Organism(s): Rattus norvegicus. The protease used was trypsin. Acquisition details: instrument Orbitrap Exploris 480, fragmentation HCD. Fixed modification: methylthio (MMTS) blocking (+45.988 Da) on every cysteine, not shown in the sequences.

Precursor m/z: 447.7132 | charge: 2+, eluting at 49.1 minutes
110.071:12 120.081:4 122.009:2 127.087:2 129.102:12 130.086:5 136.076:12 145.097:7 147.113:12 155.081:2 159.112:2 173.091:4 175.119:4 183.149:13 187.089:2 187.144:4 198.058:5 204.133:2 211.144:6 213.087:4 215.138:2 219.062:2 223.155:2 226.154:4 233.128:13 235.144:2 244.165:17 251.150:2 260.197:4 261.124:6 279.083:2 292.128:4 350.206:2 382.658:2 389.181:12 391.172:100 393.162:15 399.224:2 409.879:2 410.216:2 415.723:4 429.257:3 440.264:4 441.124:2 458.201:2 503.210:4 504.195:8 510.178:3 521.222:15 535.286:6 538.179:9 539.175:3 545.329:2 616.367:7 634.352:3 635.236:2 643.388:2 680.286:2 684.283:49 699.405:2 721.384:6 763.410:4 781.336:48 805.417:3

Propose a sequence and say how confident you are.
{"LPYQCPK": "near certain"}

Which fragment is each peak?
147.113 is y1, 244.165 is y2, 393.162 is y3, 521.222 is y4, 684.283 is y5, 781.336 is y6, 391.172 is y6^2, 211.144 is b2, 129.102 is y1-H2O, 130.086 is y1-NH3, 226.154 is y2-H2O, 503.210 is y4-H2O, 504.195 is y4-NH3, 382.658 is y6-NH3^2, 183.149 is a2, 233.128 is int. PY-CO, 261.124 is int. PY, 292.128 is int. YQ, 389.181 is int. PYQ, 441.124 is int. YQC, 538.179 is int. PYQC, 635.236 is int. PYQCP, 136.076 is immonium Y

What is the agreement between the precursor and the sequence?
The theoretical value, m/z 447.7142, yields a relative error of -2.3 ppm.

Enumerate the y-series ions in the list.
y1, y2, y3, y4, y5 and y6.